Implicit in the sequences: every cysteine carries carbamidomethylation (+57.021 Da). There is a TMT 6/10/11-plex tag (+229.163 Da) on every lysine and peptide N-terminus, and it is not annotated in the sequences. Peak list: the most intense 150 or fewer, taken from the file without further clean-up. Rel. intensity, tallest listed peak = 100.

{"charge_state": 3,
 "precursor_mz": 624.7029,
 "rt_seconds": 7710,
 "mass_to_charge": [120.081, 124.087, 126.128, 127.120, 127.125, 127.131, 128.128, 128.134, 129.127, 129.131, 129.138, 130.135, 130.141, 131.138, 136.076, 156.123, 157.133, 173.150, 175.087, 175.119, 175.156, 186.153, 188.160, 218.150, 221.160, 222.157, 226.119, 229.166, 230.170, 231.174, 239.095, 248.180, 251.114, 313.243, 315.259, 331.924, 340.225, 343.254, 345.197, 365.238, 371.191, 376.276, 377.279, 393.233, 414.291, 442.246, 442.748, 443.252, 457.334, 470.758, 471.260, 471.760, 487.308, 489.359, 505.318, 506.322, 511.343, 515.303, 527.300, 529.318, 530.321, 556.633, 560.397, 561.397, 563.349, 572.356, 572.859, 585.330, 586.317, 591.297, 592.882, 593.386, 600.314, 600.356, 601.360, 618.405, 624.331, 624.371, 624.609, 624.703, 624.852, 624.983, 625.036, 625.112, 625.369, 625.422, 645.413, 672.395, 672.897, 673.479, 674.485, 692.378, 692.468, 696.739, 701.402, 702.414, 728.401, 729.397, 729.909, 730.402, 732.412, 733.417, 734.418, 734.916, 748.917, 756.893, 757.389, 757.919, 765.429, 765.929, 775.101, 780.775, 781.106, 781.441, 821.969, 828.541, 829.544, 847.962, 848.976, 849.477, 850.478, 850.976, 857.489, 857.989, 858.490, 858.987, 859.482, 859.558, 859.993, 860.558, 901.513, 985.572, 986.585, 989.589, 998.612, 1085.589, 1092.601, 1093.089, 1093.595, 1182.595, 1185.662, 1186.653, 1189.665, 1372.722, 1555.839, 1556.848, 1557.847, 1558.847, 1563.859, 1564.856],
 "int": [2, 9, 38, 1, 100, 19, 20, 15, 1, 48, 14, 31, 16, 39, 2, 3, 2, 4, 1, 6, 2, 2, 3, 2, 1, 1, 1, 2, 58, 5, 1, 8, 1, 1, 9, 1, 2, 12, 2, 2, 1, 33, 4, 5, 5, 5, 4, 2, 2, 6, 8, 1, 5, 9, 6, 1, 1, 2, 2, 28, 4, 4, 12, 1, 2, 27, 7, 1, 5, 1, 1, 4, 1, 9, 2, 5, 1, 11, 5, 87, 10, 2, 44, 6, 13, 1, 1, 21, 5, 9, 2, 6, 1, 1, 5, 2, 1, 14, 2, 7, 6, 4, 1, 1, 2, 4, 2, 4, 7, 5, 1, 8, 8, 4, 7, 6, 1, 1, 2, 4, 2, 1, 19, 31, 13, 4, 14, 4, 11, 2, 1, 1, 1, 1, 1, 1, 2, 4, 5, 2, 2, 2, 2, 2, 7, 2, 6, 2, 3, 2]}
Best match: IADAEQRGELAIK (favoured, 80%); alternatively IADAEQRGELALK (outside chance, 20%)
Neutral mass: 1871.087 Da
Fragment matches (first sequence): 126.128 -> reporter, 127.120 -> reporter, 127.125 -> reporter, 127.131 -> reporter, 128.128 -> reporter, 128.134 -> reporter, 129.127 -> reporter, 129.131 -> reporter, 129.138 -> reporter, 130.135 -> reporter, 130.141 -> reporter, 131.138 -> reporter, 230.170 -> tag ion, 231.174 -> tag ion isotope, 315.259 -> a1+, 343.254 -> b1+, 371.191 -> int GELA, 376.276 -> y1+, 377.279 -> y1+ isotope, 414.291 -> b2+, 489.359 -> y2+, 529.318 -> b3+, 530.321 -> b3+ isotope, 560.397 -> y3+, 561.397 -> y3+ isotope, 563.349 -> y8-H2O++, 572.356 -> y8++, 572.859 -> y8++ isotope, 600.314 -> b9++, 600.356 -> b4+, 601.360 -> b4+ isotope, 624.703 -> precursor+++, 625.036 -> precursor+++ isotope, 625.369 -> precursor+++ 2nd isotope, 672.395 -> y10++, 672.897 -> y10++ isotope, 673.479 -> y4+, 674.485 -> y4+ isotope, 692.378 -> b11++, 701.402 -> a5+, 729.397 -> b5+, 729.909 -> y11++, 730.402 -> b5+ isotope, 748.917 -> b12++, 765.429 -> y12++, 765.929 -> y12++ isotope, 998.612 -> y7-NH3+, 1182.595 -> b9-NH3+

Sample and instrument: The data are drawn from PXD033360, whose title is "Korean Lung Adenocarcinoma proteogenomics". Organism of origin: Homo sapiens. Recorded for this sample: material: lung tissue; clinical group: never-smoker lung adenocarcinoma without EGFR or ALK alteration; extract: tryptic peptides, high-pH reversed-phase fraction, global proteome; fraction: 14. Digestion was done with trypsin. How were the spectra acquired? On Q Exactive, using HCD.